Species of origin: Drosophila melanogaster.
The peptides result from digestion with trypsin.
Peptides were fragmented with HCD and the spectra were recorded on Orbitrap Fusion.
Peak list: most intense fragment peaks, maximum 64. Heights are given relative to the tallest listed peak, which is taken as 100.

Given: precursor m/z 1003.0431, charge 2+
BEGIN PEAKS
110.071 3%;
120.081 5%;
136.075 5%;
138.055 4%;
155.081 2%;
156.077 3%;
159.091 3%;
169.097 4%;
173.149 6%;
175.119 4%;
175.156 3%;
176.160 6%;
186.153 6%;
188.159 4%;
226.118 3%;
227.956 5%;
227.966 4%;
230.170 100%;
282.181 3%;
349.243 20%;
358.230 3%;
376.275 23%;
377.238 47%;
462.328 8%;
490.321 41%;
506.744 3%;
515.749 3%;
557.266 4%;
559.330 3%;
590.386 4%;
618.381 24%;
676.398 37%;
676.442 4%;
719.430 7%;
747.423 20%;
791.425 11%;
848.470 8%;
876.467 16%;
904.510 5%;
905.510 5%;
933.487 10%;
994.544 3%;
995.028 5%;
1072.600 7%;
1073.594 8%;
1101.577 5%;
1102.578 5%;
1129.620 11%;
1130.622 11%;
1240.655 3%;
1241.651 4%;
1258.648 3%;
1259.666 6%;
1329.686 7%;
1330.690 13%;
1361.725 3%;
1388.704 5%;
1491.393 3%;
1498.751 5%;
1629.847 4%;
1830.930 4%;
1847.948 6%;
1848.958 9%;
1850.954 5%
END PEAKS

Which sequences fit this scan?
- [+229.1629]-FIQEEGPALDWNK[+229.1629] [99%]

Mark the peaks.
y1 376.275 | y3 676.398 | y4 791.425 | y5 904.510 | y7 1072.600 | y8 1129.620 | b1 377.238 | b2 490.321 | b3 618.381 | b4 747.423 | b5 876.467 | b6 933.487 | b8 1101.577 | b10 1329.686 | y9-H2O 1240.655 | b11-NH3 1498.751 | a1 349.243 | a2 462.328 | a3 590.386 | a4 719.430 | a5 848.470 | internal GP 155.081 | internal PA 169.097 | internal GPA 226.118 | internal PAL 282.181 | imm. F 120.081 | imm. W 159.091 | tag ion 230.170 | y5 isotope 905.510 | b8 isotope 1102.578 | y8 isotope 1130.622 | y9-H2O isotope 1241.651

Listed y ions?
y1, y3, y4, y5, y7 and y8.

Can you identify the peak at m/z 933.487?
Identity of m/z 933.487: b6 - the first 6 residues (FIQEEG), charge 1+.

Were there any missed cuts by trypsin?
It has none.